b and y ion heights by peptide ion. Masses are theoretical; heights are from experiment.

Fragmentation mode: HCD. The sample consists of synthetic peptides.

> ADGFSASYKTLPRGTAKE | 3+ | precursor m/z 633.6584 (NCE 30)
148.060 [19] = y1
187.071 [21] = b2
244.093 [22] = b3
276.155 [3] = y2
391.161 [5] = b4
550.825 [5] = y10^2+
632.356 [6] = y11^2+
675.872 [27] = y12^2+
711.391 [33] = y13^2+
754.907 [100] = y14^2+
758.416 [18] = y7
812.410 [6] = b16^2+
828.441 [10] = y15^2+
856.952 [61] = y16^2+
871.500 [6] = y8
876.457 [20] = b17^2+
914.465 [27] = y17^2+
972.547 [13] = y9
1100.642 [4] = y10

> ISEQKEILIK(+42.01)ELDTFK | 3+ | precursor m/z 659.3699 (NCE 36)
147.113 [22] = y1
201.123 [15] = b2
294.181 [22] = y2
330.166 [4] = b3
395.229 [42] = y3
458.225 [10] = b4
461.748 [11] = y7^2+
510.256 [38] = y4
586.320 [12] = b5
623.340 [36] = y5
715.362 [62] = b6
752.383 [62] = y6
823.972 [2] = y13^2+
828.446 [65] = b7
922.488 [100] = y7
932.009 [8] = y15^2+
941.530 [44] = b8
1035.572 [42] = y8
1054.614 [12] = b9
1148.656 [26] = y9
1261.740 [12] = y10
1390.783 [14] = y11

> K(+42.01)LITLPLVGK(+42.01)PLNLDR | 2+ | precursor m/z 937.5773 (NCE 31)
175.119 [2] = y1
284.197 [27] = b2
290.146 [1] = y2
397.281 [14] = b3
498.329 [13] = b4
517.273 [1] = y4
611.413 [2] = b5
632.375 [5] = y11^2+
727.410 [16] = y6
897.515 [2] = y7
954.537 [21] = y8
1053.605 [7] = y9
1166.689 [1] = y10
1263.742 [100] = y11
1376.826 [10] = y12
1477.874 [13] = y13
1590.958 [6] = y14

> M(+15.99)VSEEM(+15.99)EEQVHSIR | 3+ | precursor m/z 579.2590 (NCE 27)
175.119 [3] = y1
247.111 [17] = b2
256.651 [2] = y4^2+
288.203 [2] = y2
334.143 [4] = b3
370.214 [2] = y6^2+
375.235 [9] = y3
434.735 [3] = y7^2+
499.257 [5] = y8^2+
512.294 [13] = y4
572.774 [11] = y9^2+
592.228 [1] = b5
611.362 [6] = y5
637.296 [13] = y10^2+
701.817 [12] = y11^2+
739.421 [5] = y6
745.333 [100] = y12^2+
794.867 [8] = y13^2+
868.464 [2] = y7
997.506 [3] = y8